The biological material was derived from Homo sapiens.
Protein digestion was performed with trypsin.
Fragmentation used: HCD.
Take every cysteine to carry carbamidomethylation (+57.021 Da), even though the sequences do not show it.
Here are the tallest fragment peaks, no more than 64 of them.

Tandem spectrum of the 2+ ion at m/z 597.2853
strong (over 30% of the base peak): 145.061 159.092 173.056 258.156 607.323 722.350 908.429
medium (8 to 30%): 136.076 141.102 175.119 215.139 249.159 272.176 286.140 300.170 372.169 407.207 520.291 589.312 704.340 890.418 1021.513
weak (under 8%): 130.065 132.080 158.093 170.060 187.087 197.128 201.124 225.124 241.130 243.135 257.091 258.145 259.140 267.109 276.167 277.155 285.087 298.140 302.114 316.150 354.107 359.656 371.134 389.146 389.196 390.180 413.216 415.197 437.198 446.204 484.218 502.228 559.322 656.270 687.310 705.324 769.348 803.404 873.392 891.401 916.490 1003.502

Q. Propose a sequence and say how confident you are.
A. [+43.0058]-ELWDSIMTR
Chance of being right: 99%
Not ruled out: none in contention

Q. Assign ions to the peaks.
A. 175.119 = y1; 276.167 = y2; 407.207 = y3; 520.291 = y4; 607.323 = y5; 722.350 = y6; 908.429 = y7; 1021.513 = y8; 173.056 = b1; 286.140 = b2; 158.093 = y1-NH3; 258.156 = y2-H2O; 259.140 = y2-NH3; 389.196 = y3-H2O; 390.180 = y3-NH3; 589.312 = y5-H2O; 704.340 = y6-H2O; 705.324 = y6-NH3; 890.418 = y7-H2O; 891.401 = y7-NH3; 446.204 = y7-NH3^2; 1003.502 = y8-H2O; 656.270 = b5-H2O; 769.348 = b6-H2O; 145.061 = a1; 258.145 = a2; 201.124 = internal SI; 272.176 = internal LW-CO; 298.140 = internal DSI-H2O; 300.170 = internal LW; 302.114 = internal WD; 316.150 = internal DSI; 371.134 = internal WDS-H2O; 389.146 = internal WDS; 415.197 = internal LWD; 502.228 = internal LWDS; 159.092 = W immonium

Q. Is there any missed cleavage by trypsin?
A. There are none.

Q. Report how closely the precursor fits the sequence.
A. That is an error of +1.2 ppm, since the calculated m/z is 597.2846.